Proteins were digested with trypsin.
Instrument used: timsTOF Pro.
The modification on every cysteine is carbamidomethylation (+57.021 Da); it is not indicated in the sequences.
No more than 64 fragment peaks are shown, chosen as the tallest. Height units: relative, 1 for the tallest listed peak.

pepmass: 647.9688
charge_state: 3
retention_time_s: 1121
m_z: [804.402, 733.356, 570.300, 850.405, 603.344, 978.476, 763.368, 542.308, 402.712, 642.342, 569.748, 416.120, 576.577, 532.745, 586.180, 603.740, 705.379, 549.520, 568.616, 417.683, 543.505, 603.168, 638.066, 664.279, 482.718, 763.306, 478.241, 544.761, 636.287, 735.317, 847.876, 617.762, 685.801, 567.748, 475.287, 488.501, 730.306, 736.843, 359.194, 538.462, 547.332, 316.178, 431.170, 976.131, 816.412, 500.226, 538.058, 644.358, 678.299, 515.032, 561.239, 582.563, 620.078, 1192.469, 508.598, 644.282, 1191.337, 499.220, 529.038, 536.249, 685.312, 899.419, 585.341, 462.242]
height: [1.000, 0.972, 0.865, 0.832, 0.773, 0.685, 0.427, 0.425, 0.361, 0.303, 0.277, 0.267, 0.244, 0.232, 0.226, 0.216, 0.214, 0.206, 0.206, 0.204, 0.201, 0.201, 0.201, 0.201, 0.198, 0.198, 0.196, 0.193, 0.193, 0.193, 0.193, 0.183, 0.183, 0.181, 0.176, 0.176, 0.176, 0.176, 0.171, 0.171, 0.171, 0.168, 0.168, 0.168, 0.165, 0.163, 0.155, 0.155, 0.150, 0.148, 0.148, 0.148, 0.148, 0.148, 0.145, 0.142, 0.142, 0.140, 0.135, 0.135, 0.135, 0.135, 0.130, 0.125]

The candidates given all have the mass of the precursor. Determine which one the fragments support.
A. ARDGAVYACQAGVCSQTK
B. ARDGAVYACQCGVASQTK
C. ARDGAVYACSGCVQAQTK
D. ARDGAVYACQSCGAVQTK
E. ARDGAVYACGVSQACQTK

Option D: ARDGAVYACQSCGAVQTK. b and y ion matches: 8 for A, 8 for B, 7 for C, 11 for D and 8 for E.

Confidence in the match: 0.99
Fragment matches: 359.194 -> y(3)-NH3, 475.287 -> y(4), 482.718 -> b(9)(2+), 542.308 -> a(6), 561.239 -> y(10)-NH3(2+), 569.748 -> y(10)(2+), 570.300 -> b(6), 585.341 -> y(6)-H2O, 603.344 -> y(6), 678.299 -> y(12)-NH3(2+), 733.356 -> b(7), 763.368 -> y(7), 804.402 -> b(8), 847.876 -> b(16)(2+), 850.405 -> y(8), 978.476 -> y(9)